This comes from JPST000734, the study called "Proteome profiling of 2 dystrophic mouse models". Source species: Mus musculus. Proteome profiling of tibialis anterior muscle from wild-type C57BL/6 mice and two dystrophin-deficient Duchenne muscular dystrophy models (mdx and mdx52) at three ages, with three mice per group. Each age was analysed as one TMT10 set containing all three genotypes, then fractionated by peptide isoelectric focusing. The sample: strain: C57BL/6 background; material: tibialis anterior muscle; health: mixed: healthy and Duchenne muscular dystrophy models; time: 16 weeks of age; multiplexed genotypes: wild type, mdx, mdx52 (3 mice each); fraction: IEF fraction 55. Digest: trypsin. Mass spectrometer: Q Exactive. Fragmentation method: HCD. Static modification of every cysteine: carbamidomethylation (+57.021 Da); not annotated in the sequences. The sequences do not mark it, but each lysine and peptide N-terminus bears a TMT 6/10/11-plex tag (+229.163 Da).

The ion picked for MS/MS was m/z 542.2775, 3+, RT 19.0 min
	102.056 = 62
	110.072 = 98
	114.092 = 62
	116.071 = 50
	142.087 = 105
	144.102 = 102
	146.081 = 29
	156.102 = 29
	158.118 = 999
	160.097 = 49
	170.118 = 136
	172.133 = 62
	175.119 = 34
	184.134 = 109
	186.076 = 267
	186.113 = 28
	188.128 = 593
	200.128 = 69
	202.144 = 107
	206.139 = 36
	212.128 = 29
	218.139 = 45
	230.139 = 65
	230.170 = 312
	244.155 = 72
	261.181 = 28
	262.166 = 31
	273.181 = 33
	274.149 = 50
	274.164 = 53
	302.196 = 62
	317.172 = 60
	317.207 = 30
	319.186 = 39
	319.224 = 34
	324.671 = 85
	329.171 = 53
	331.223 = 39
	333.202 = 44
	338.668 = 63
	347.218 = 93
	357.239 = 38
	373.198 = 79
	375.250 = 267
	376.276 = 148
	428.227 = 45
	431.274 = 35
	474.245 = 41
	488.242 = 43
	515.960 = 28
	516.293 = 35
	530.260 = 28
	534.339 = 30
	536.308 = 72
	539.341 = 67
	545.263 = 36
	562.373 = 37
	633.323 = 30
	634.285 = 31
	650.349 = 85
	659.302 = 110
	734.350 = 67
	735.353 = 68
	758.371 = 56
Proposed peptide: unknown
Precursor neutral mass: 1623.811 Da